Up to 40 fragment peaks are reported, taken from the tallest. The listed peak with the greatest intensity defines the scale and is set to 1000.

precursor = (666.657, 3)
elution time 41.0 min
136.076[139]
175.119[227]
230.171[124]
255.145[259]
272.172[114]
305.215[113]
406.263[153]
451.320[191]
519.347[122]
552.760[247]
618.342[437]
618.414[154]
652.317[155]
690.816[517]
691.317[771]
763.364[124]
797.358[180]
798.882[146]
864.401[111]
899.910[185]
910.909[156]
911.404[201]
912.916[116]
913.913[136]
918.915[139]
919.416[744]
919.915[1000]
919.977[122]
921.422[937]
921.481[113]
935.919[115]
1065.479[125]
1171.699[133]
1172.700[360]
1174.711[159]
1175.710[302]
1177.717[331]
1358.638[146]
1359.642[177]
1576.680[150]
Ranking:
  (tmtpro)-TPDFESTGLYSAMPR with a sodium ion in place of a proton (+21.982 Da) (unlocalised) (uncertain)
Measured neutral mass: 1996.949 Da
Peak annotations: 136.076: immonium Y, 175.119: y1, 255.145: y2-NH3, 272.172: y2, 305.215: intact tag, 406.263: b1, 618.342: b3, 690.816: y12++, 691.317: y12++ iso1

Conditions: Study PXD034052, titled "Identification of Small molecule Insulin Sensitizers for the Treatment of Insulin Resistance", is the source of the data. Taxon: Mus musculus. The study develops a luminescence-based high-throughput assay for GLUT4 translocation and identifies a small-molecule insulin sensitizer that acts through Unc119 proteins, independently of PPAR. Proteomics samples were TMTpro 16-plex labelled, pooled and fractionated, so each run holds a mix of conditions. Digested with trypsin. The instrument was Orbitrap Eclipse, and the fragmentation method was HCD.